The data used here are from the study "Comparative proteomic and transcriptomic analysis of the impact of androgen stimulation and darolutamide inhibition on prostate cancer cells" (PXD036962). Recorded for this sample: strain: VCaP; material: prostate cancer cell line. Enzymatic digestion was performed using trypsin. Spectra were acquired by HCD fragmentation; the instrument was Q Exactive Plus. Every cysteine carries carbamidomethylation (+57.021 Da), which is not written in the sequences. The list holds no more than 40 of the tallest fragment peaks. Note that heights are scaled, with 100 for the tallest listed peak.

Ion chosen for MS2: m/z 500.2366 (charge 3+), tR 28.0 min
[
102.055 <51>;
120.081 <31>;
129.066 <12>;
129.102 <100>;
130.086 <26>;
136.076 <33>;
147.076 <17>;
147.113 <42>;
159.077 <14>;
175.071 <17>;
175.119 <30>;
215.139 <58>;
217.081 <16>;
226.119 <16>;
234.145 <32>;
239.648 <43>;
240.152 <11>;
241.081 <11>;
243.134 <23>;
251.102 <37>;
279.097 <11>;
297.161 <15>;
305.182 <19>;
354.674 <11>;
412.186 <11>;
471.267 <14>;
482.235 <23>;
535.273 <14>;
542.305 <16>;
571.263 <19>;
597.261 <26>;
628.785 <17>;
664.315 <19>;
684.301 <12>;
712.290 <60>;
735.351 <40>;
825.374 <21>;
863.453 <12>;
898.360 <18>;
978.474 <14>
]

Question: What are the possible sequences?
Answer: LEDYDKAETEASK
Chance of being right: 99%

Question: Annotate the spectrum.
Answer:
ion	m/z
Imm-E	102.06
y1-H2O	129.10
y1-NH3	130.09
Imm-Y	136.08
y1	147.11
a2	215.14
y2	234.15
b2	243.13
y3	305.18
y5	535.27
y11++	628.79
y6	664.32
y12-H2O++	684.30
y7	735.35
y8	863.45
y9	978.47

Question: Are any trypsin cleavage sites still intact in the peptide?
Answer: The chain stayed uncut after K6, which makes 1.

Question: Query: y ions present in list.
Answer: y1, y2, y3, y5, y6, y7, y8, y9 and y11.

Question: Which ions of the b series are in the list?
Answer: b2.

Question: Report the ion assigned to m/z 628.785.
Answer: The signal at m/z 628.785 is annotated y11++: the last 11 residues (DYDKAETEASK), charge 2+.